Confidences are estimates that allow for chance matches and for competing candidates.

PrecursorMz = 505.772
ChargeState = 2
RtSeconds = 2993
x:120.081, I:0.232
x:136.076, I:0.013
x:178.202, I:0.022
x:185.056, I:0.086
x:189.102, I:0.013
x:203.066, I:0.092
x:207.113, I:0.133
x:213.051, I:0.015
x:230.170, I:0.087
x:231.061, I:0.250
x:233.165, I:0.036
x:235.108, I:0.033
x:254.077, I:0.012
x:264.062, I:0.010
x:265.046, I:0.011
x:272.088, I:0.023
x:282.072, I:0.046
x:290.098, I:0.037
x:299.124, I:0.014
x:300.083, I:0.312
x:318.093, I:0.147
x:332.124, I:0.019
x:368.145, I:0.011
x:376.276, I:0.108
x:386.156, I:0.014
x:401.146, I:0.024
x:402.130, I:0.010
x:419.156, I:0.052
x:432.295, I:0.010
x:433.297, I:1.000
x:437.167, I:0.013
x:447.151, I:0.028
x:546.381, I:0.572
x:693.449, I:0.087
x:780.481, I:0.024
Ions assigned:
ion	m/z
y1 +K(+229.16)	376.28
y2 +G	433.30
y3 +L	546.38
y4 +F	693.45
y5 +S	780.48
b2 +DD	231.06
b3 +S	318.09
b2-H2O	213.05
b3-H2O	300.08
b4-H2O	447.15
a2	203.07
a3	290.10
internal SF-CO	207.11
internal SF	235.11
F immonium	120.08
tag ion	230.17
Potential peptides: {"DDSFLGK(+229.16)": "98%"}
Modified residues: a TMT 6/10/11-plex tag on K7; Formula: C42[13C]4H72N9[15N]O15; Backbone bonds with an ion: 5 of 6; Taxon: Mus musculus

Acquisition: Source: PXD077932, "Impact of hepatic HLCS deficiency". The sample was prepared from Mus musculus. Sample conditions: run type: fraction series; material: liver; genotype: Hlcs floxed; time: 24 h fasted; tmt mix: eGFP-injected control and iCre-injected Hlcs liver knockout; fraction: 24. Proteolysis: trypsin. Tandem mass spectra were obtained on Orbitrap Fusion Lumos by means of HCD fragmentation.